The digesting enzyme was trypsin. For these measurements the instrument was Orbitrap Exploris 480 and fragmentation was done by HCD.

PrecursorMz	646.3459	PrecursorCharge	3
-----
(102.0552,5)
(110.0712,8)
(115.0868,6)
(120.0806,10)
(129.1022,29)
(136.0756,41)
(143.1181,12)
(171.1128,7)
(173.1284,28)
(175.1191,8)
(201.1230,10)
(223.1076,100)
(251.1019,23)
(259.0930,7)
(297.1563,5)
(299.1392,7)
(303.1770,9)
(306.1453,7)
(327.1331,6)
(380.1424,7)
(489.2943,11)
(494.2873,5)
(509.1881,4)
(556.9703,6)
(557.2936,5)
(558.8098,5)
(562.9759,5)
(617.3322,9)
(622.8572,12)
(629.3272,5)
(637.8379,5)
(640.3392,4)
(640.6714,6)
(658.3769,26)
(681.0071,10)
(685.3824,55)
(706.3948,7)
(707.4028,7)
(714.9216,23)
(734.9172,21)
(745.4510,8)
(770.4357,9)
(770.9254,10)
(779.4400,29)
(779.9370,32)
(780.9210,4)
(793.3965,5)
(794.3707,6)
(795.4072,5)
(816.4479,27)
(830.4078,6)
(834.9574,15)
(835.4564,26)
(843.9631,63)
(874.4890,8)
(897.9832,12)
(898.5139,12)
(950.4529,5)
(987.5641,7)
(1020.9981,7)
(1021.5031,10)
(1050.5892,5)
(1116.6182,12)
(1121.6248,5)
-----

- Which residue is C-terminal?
  K = lysine.

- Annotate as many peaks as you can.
  102.0552 = immonium E; 129.1022 = y1-H2O+; 136.0756 = immonium Y; 223.1076 = a2+; 251.1019 = b2+; 259.0930 = int EE; 380.1424 = b3+; 489.2943 = y3+; 494.2873 = y7++; 509.1881 = b4+; 558.8098 = y8++; 562.9759 = y13+++; 617.3322 = y14+++; 622.8572 = y9++; 640.3392 = prec-H2O+++; 640.6714 = prec-NH3+++; 658.3769 = y10++; 706.3948 = y11-NH3++; 714.9216 = y11++; 745.4510 = y5+; 770.4357 = y12-H2O++; 770.9254 = y12-NH3++; 779.4400 = y12++; 779.9370 = y12++ iso1; 834.9574 = y13-H2O++; 835.4564 = y13-NH3++; 843.9631 = y13++; 874.4890 = y6+; 950.4529 = b8+; 987.5641 = y7+; 1116.6182 = y8+

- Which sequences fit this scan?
  * SYEELAKEIEQKWRK: 99%